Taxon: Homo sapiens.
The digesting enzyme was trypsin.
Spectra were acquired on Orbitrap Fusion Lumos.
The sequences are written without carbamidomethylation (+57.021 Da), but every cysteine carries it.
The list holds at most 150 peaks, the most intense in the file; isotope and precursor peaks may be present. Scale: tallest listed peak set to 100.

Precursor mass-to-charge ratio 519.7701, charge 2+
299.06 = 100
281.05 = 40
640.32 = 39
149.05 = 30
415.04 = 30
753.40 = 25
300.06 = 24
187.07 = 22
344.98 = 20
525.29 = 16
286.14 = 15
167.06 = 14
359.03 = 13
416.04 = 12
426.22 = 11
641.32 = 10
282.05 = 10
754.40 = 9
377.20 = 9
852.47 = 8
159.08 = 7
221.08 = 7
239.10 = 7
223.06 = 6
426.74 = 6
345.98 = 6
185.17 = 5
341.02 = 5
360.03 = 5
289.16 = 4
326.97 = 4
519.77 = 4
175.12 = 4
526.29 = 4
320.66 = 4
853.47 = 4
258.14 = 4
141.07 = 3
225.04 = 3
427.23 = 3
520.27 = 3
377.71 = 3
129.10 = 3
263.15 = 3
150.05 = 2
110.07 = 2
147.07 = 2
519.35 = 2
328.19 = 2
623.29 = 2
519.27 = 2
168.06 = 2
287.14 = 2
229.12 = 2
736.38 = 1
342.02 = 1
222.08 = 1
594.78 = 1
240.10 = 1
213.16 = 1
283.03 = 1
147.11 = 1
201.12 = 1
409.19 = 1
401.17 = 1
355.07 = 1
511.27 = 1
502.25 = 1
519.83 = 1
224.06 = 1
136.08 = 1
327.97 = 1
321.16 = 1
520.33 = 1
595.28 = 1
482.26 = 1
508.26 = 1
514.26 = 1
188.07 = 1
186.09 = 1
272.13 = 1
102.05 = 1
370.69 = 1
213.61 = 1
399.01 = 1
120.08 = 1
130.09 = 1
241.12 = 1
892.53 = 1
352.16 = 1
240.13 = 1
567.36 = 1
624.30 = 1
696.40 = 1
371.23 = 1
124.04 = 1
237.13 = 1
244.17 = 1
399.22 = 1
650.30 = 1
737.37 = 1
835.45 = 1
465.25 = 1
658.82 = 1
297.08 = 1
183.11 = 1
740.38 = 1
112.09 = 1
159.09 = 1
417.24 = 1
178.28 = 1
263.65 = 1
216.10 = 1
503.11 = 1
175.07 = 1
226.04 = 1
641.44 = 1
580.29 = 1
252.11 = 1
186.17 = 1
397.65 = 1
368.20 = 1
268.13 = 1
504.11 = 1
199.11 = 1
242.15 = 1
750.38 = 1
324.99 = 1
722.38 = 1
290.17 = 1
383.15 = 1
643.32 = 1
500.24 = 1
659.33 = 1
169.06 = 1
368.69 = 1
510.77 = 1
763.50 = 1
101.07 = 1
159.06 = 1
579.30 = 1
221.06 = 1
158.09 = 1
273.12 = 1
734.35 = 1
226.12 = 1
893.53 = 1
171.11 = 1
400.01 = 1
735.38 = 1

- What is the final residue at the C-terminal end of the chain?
  Arginine (R)

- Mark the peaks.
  [(640.32, "y5"), (753.40, "y6"), (187.07, "b2"), (525.29, "y4"), (286.14, "b3"), (426.22, "y3"), (641.32, "y5 13C"), (754.40, "y6 13C"), (377.20, "y6++"), (852.47, "y7"), (159.08, "a2"), (426.74, "y7++"), (289.16, "y2"), (519.77, "precursor++"), (175.12, "y1"), (526.29, "y4 13C"), (320.66, "y5++"), (853.47, "y7 13C"), (258.14, "a3"), (520.27, "precursor++ 13C"), (377.71, "y6++ 13C"), (263.15, "y4++"), (110.07, "Imm-H"), (328.19, "internal VID"), (623.29, "y5-NH3"), (287.14, "b3 13C"), (736.38, "y6-NH3"), (409.19, "y3-NH3"), (321.16, "y5++ 13C"), (482.26, "y8-H2O++"), (508.26, "y4-NH3"), (514.26, "b5"), (188.07, "b2 13C"), (272.13, "y2-NH3"), (102.05, "Imm-E"), (352.16, "internal DVH"), (624.30, "y5-NH3 13C"), (371.23, "a4"), (399.22, "b4"), (835.45, "y7-NH3"), (465.25, "internal IDVH"), (112.09, "Imm-R-NH3"), (263.65, "y4++ 13C"), (368.20, "y6-H2O++"), (268.13, "b3-H2O"), (750.38, "b7"), (722.38, "a7"), (290.17, "y2 13C"), (368.69, "y6-NH3++"), (510.77, "precursor-H2O++"), (158.09, "y1-NH3")]

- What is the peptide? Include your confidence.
  GEVIDVHNR - high, 99%